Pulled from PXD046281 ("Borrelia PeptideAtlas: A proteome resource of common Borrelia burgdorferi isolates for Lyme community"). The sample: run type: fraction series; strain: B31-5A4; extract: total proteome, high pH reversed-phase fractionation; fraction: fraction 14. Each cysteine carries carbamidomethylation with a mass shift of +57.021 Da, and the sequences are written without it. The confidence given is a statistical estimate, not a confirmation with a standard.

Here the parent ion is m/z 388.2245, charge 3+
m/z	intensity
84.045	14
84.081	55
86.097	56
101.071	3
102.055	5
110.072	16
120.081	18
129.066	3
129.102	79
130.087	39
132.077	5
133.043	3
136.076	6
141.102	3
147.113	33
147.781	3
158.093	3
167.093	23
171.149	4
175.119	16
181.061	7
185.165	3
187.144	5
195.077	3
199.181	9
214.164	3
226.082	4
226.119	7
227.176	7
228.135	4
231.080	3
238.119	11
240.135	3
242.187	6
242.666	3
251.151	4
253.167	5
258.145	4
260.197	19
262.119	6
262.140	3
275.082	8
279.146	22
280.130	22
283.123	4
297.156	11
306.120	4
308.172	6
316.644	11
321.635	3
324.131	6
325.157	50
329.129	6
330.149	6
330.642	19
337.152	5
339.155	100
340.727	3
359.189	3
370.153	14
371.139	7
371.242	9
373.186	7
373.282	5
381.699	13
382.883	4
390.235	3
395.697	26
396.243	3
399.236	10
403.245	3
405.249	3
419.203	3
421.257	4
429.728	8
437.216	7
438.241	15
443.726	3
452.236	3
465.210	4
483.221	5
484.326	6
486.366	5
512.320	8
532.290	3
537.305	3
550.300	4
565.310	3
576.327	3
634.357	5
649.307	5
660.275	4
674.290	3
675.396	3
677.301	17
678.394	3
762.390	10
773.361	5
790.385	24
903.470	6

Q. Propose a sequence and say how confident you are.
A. T(+79.97)IREPLIIK [0.95]

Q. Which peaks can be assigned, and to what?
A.
  147.11 y1
  260.20 y2
  373.28 y3
  187.14 y3²⁺
  486.37 y4
  677.30 b5
  339.16 b5²⁺
  790.39 b6
  395.70 b6²⁺
  903.47 b7
  452.24 b7²⁺
  129.10 y1-H2O
  130.09 y1-NH3
  242.19 y2-H2O
  660.28 b5-NH3
  330.15 b5-H2O²⁺
  330.64 b5-NH3²⁺
  773.36 b6-NH3
  443.73 b7-NH3²⁺
  649.31 a5
  762.39 a6
  399.24 internal-IRE
  84.05 imm(E-H2O)
  84.08 imm(K-NH3)
  86.10 imm(L/I)
  102.06 imm(E)

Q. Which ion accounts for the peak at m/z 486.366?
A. m/z 486.366 is assigned as y4, that is, the last 4 residues (LIIK), charge 1+.

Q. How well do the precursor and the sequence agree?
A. The error is -0.5 ppm, given a calculated m/z of 388.2247.